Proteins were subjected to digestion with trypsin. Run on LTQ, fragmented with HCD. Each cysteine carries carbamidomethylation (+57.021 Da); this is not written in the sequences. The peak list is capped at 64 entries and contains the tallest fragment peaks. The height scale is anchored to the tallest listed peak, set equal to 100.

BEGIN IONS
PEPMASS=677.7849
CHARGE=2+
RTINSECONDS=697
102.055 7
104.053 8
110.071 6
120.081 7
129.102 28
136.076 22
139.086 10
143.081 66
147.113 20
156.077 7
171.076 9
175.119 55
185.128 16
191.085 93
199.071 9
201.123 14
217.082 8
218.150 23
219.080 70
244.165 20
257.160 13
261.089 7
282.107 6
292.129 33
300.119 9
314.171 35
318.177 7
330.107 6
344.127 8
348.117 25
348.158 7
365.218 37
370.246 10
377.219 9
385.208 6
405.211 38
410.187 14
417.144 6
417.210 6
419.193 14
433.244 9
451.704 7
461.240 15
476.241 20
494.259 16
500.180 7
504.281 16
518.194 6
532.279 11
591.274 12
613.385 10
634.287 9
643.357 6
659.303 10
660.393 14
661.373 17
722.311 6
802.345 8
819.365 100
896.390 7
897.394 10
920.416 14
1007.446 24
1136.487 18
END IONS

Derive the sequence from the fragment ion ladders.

The precursor at m/z 677.7849 with charge 2+ has a neutral mass of 1353.555 Da.

y series, read from the C-terminus, beginning at water plus a proton (19.018):
y1 147.113: +128.095 = K
y3 318.177: +171.064 = a gap consistent with G + N
y4 405.211: +87.034 = S
y5 476.241: +71.030 = A
y6 591.274: +115.033 = D
y7 722.311: +131.037 = M
y8 819.365: +97.054 = P
y9 920.416: +101.051 = T
y10 1007.446: +87.030 = S
y11 1136.487: +129.041 = E
From the last y ion to the intact peptide (MH+): 218.08 = a gap consistent with A + M(+15.99), or M + S

These steps get as far as [218.08]ESTPMDAS[171.064]K, leaving the gaps open.

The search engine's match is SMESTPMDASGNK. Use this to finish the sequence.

218.08 = SM (calculated 218.073)
171.064 = GN (calculated 171.064)
Whole peptide: calculated 1353.554 Da, measured 1353.555.

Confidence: 99%
Labelled peaks: 102.055 imm(E), 104.053 imm(M), 129.102 y1-H2O, 147.113 y1, 191.085 a2, 199.071 int(ES-H2O), 217.082 int(ES), 219.080 b2, 261.089 int(ME), 318.177 y3, 344.127 int(PMD), 405.211 y4, 410.187 y8++, 417.144 b4-H2O, 451.704 y9-H2O++, 476.241 y5, 518.194 b5-H2O, 591.274 y6, 722.311 y7, 802.345 y8-NH3, 819.365 y8, 920.416 y9, 1007.446 y10, 1136.487 y11